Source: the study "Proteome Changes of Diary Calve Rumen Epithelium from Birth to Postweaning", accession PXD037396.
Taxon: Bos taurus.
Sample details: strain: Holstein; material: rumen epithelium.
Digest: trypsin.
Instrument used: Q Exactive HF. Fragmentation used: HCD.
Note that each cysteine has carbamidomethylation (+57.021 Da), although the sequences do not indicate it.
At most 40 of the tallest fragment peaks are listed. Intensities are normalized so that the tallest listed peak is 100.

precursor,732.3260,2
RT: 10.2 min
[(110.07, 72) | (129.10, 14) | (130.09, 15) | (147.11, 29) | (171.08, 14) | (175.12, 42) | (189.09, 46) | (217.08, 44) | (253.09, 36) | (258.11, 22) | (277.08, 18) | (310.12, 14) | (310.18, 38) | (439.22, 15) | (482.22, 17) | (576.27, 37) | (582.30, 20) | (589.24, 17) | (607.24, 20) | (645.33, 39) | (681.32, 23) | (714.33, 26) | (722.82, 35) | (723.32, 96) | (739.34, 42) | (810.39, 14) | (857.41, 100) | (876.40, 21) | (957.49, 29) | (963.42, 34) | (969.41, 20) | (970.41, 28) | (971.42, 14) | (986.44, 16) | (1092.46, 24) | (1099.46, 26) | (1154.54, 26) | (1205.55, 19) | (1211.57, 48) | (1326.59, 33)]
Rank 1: HN[Deamidated]GPAEPDGAAEAAR 0.99
PTMs: deamidation on N2
Molecular formula: C59H90N20O24
Calculated monoisotopic mass: 1462.6437 Da
Explained intensity: 45%
Backbone bonds with an ion: 7 of 14
From protein: Plakophilin-3 (PKP3, Q08DQ0)
Organism: Bos taurus
Interpreted peaks:
[(110.07, 72) immonium H | (129.10, 14) ? | (130.09, 15) ? | (147.11, 29) ? | (171.08, 14) ? | (175.12, 42) y1+ | (189.09, 46) ? | (217.08, 44) ? | (253.09, 36) b2+ | (258.11, 22) ? | (277.08, 18) ? | (310.12, 14) b3+ | (310.18, 38) ? | (439.22, 15) ? | (482.22, 17) ? | (576.27, 37) ? | (582.30, 20) ? | (589.24, 17) b6-H2O+ | (607.24, 20) b6+ | (645.33, 39) y7+ | (681.32, 23) ? | (714.33, 26) ? | (722.82, 35) ? | (723.32, 96) precursor-H2O++ | (739.34, 42) ? | (810.39, 14) ? | (857.41, 100) y9+ | (876.40, 21) ? | (957.49, 29) ? | (963.42, 34) ? | (969.41, 20) ? | (970.41, 28) ? | (971.42, 14) ? | (986.44, 16) y10+ | (1092.46, 24) ? | (1099.46, 26) ? | (1154.54, 26) y12+ | (1205.55, 19) ? | (1211.57, 48) y13+ | (1326.59, 33) y14+]